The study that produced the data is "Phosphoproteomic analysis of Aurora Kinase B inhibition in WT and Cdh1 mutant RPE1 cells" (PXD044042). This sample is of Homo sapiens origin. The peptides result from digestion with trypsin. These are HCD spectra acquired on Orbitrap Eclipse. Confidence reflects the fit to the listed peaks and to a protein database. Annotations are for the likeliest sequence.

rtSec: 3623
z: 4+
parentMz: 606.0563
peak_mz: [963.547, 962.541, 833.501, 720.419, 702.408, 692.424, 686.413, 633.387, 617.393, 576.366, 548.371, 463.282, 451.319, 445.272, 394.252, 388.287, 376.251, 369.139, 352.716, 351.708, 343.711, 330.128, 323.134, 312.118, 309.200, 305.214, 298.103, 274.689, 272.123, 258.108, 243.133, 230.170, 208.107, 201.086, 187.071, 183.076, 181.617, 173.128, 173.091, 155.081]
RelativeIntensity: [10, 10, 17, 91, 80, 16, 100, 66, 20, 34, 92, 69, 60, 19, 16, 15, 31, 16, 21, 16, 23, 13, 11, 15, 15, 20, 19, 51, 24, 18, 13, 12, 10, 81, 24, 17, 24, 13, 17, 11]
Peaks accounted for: y1 +K[+304.2071] at 451.319, y2 +P at 548.371, y2++ at 274.689, b1 +[+304.2071]-A at 376.251, b2 +S at 463.282, b3 +L at 576.366, b4 +G at 633.387, b5 +S at 720.419, b6 +L at 833.501, b7 +E at 962.541, y3-H3PO4 at 617.393, y3-H3PO4++ at 309.200, y4-H3PO4++ at 352.716, b2-H2O at 445.272, b5-H2O at 702.408, a5 at 692.424, int EA-CO at 173.091, int EA-H2O at 183.076, int EG at 187.071, int EA at 201.086, int LE at 243.133, int GEA at 258.108, int AEA at 272.123, int EAE-H2O at 312.118, int EAE at 330.128, whole tag at 305.214, b7 M+1 at 963.547
Interpretation: [+304.2071]-ASLGSLEGEAEAEASS[+79.9663]PK[+304.2071], near certain
Mods: a TMTpro tag on the N-terminus, phosphorylation on S16 and a TMTpro tag on K18
Molecular formula: C87[13C]14H168N21[15N]4O40P
Monoisotopic mass: 2420.1969 Da
Mass error: -0.3 ppm
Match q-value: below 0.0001
Residues whose order the peaks leave open: G8-S16